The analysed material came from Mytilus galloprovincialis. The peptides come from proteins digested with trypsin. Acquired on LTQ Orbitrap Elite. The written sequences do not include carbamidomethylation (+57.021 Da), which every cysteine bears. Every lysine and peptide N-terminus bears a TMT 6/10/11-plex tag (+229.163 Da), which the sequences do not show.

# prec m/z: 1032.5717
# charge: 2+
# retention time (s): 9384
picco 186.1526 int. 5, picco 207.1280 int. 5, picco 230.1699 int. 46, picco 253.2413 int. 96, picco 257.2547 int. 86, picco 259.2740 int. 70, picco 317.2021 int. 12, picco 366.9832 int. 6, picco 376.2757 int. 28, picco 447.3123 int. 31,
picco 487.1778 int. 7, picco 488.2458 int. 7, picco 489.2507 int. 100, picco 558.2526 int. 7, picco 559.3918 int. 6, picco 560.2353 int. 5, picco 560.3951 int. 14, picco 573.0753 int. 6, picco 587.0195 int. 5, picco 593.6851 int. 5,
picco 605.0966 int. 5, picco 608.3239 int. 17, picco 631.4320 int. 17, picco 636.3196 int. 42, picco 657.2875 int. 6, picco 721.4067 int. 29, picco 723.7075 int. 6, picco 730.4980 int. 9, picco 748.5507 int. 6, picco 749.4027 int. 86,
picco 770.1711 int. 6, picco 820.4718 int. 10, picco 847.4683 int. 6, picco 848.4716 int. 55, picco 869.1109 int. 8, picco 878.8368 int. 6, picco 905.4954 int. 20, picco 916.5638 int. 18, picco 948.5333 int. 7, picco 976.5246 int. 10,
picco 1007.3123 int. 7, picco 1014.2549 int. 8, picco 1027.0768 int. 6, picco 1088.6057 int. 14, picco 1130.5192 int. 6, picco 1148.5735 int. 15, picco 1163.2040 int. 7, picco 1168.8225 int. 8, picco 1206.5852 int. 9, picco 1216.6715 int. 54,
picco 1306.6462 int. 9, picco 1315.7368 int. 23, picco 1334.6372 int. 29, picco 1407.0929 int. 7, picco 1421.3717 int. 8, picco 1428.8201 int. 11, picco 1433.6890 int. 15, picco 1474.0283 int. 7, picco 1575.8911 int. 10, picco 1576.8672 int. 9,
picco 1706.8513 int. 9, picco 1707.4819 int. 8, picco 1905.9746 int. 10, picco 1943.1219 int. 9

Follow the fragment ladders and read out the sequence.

The 2+ precursor ion, m/z 1032.5717, has neutral mass 2063.129 Da.

Series: y; read from: C-terminus; start: water plus a proton (19.018):
y1 376.2757: +357.2579 = K(+229.16)
y2 447.3123: +71.0366 = A
y3 560.3951: +113.0828 = L/I
y4 631.4320: +71.0369 = A
y5 730.4980: +99.0660 = V
y? 916.5638: +186.0658 = perhaps W, or A + D, or E + G (order unknown)
y? 1088.6057: +172.0419 = perhaps D + G (order unknown)
y? 1216.6715: +128.0658 = perhaps Q, or A + G (order unknown)
y? 1315.7368: +99.0653 = V
y? 1428.8201: +113.0833 = L/I
y? 1575.8911: +147.0710 = F
Intact peptide (MH+) less the final y ion: 488.25 = perhaps C(+57.02) + V, or M + Q, after taking off the terminal +229.16 (order unknown)

b fragments, read from the N-terminus, starting with one proton (1.007):
b1 317.2021: +316.1948 = S with the terminal +229.16
b3 489.2507: +172.0486 = perhaps D + G (order unknown)
b4 636.3196: +147.0689 = F
b5 749.4027: +113.0831 = L/I
b6 848.4716: +99.0689 = V
b7 905.4954: +57.0238 = G
b8 976.5246: +71.0292 = A
b10 1148.5735: +172.0489 = perhaps D + G (order unknown)
b? 1334.6372: +186.0637 = perhaps W, or A + D, or E + G (order unknown)
b? 1433.6890: +99.0518 = V

The steps fix S<gap 172.0486>FLVGA<gap 172.0489><gap 186.0637>VALAK, where a mass stands for residues that they leave open. Mass does not tell L from I, so L stands for either.

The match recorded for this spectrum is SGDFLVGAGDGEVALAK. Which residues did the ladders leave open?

172.0486 Da is GD, whose residues add up to 172.048.
172.0489 Da is GD, whose residues add up to 172.048.
186.0637 Da is GE, whose residues add up to 186.064.
Calculated mass 2063.130 Da; observed 2063.129 Da.

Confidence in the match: 0.99
Peak identities:
ion	m/z
tag ion	230.1699
b1	317.2021
y1	376.2757
y2	447.3123
b3	489.2507
y3	560.3951
a4	608.3239
y4	631.4320
b4	636.3196
a5	721.4067
y5	730.4980
b5	749.4027
a6	820.4718
b6	848.4716
b7	905.4954
y7	916.5638
a8	948.5333
b8	976.5246
y9	1088.6057
b10	1148.5735
y11	1216.6715
a12	1306.6462
y12	1315.7368
b12	1334.6372
y13	1428.8201
b13	1433.6890
y14	1575.8911